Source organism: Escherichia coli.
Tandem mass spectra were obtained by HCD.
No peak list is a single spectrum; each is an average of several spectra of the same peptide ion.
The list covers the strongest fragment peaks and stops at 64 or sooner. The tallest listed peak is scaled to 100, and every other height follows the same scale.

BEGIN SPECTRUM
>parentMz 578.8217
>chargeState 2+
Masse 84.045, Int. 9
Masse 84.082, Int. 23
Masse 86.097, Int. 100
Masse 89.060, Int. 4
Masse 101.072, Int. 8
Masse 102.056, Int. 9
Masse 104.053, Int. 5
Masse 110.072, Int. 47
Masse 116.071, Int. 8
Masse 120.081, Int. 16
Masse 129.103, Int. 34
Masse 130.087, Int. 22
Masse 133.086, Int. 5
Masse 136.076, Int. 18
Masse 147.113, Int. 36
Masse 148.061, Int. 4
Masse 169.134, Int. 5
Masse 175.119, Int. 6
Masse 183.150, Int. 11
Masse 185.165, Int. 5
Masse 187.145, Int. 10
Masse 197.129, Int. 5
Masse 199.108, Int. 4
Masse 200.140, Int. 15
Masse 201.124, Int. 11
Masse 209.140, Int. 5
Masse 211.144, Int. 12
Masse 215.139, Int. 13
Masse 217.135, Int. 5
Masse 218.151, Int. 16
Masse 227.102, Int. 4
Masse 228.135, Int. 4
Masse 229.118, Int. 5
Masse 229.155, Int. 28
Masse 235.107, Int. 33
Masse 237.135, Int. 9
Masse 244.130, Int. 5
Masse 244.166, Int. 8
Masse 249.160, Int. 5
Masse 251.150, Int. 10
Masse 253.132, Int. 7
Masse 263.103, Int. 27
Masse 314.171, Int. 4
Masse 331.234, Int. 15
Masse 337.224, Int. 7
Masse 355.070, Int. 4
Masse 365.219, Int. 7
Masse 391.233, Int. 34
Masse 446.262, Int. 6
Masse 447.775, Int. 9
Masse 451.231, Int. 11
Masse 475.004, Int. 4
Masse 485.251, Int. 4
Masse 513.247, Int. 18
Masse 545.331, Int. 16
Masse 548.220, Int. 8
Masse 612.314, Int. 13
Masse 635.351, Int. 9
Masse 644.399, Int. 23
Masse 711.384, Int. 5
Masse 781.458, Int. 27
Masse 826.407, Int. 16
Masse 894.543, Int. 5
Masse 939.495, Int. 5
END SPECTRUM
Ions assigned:
- 84.082: imm K-NH3
- 86.097: imm L/I
- 110.072: imm H
- 120.081: imm F
- 129.103: y_1-H2O
- 130.087: y_1-NH3
- 147.113: y_1
- 200.140: y_2-H2O
- 201.124: y_2-NH3
- 209.140: internal HV-CO
- 218.151: y_2
- 229.118: internal DL
- 235.107: a_2
- 237.135: internal HV
- 251.150: internal IH
- 263.103: b_2
- 314.171: internal VVD
- 331.234: y_3
- 391.233: y_7 2+
- 446.262: y_4
- 447.775: y_8 2+
- 451.231: internal HVVD
- 485.251: a_4
- 513.247: b_4
- 545.331: y_5
- 612.314: b_5
- 644.399: y_6
- 711.384: b_6
- 781.458: y_7
- 826.407: b_7
- 894.543: y_8
- 939.495: b_8
Candidate sequences:
#1 DFIHVVDLAK (99%)
PTMs: none; Elemental formula: C54H85N13O15; Theoretical neutral mass: 1155.6288 Da; Share of listed intensity explained: 72%; Bond coverage: 8 of 9; Order not shown by the fragments: D1-F2